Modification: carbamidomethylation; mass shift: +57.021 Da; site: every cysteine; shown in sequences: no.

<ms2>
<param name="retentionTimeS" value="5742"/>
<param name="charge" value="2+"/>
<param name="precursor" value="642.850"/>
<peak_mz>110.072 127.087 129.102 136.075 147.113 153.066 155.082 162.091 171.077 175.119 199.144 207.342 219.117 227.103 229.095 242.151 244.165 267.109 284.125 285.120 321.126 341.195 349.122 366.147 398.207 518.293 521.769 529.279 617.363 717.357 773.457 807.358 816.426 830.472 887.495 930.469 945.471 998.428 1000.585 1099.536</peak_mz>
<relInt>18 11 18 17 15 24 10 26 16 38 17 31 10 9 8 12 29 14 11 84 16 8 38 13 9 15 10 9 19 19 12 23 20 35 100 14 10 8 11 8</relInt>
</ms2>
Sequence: [Acetyl]-AGNLGGGVVTIER
Confidence: very high, 99%
Modified residues: acetylation on the N-terminus; Explained intensity: 48%; Backbone bonds with an ion: 8 of 12; Stretches of unproven order: A1-G2, G7-V8, T10-E12
Peak assignments:
175.119 y1
518.293 y4
617.363 y5
773.457 y7
830.472 y8
887.495 y9
1000.585 y10
171.077 b2
285.120 b3
398.207 b4
153.066 b2-H2O
267.109 b3-H2O
199.144 int(VV)

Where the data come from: Sample species: Homo sapiens. The sample: strain: OVISE; material: cultured cells; genotype: ARID1A mutant with tet-inducible wild-type ARID1A; treatment: vehicle (DMSO); time: 96 h; medium: RPMI 1640 with 10% fetal calf serum. The peptides come from proteins digested with trypsin. The experiment used HCD for fragmentation.